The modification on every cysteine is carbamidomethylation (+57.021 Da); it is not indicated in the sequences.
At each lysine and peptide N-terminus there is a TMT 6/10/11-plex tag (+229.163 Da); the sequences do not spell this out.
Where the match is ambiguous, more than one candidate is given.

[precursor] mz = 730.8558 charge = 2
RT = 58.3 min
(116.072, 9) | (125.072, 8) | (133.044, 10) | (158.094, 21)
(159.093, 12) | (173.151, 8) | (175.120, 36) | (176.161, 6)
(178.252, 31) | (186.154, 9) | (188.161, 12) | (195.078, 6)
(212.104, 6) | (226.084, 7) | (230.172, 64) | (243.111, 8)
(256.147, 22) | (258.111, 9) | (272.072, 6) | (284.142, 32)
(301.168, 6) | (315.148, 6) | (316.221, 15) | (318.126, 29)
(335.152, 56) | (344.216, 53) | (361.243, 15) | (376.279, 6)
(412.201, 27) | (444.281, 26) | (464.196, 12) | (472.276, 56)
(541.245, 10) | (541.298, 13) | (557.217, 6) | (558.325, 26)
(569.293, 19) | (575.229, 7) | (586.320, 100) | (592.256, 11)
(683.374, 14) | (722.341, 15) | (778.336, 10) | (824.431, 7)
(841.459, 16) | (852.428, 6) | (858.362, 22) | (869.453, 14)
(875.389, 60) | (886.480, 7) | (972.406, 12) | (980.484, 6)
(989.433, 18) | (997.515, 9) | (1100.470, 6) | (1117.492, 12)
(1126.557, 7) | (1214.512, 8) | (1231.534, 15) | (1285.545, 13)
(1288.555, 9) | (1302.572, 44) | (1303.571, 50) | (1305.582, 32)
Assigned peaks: 133.044 C(cam) immonium, 158.094 y1-NH3, 159.093 W immonium, 175.120 y1, 212.104 NP internal, 230.172 cleaved tag, 243.111 QN internal, 256.147 PW-CO internal, 258.111 QE internal, 284.142 PW internal, 315.148 WQ internal, 316.221 a1, 318.126 y2-NH3, 335.152 y2, 344.216 b1, 412.201 PWQ internal, 444.281 a2, 464.196 y3, 472.276 b2, 541.245 PWQE internal, 558.325 a3, 569.293 b3-NH3, 575.229 y4-NH3, 586.320 b3, 592.256 y4, 683.374 b4, 722.341 precursor-NH3(2+), 778.336 y5, 841.459 a5, 852.428 b5-NH3, 858.362 y6-NH3, 869.453 b5, 875.389 y6, 972.406 y7-NH3, 980.484 b6-NH3, 989.433 y7, 997.515 b6, 1100.470 y8-NH3, 1117.492 y8, 1126.557 b7
Candidate: NQNPWQECR (confident, 99%)
Calculated monoisotopic mass: 1459.6829 Da | Precursor mass error: +9.7 ppm | Intensity explained: 73% | Bonds covered: 8 of 8 | Species: Desulfitobacterium hafniense | Order not shown by the fragments: none

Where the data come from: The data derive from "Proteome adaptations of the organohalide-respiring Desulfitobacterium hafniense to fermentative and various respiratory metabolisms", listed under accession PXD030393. The sample was taken from Desulfitobacterium hafniense DCB-2. Recorded for this sample: strain: DCB-2; material: cells; extract: OFF-Gel peptide fraction; fraction: 07. Digest: trypsin. Acquisition: HCD on Orbitrap Fusion Lumos.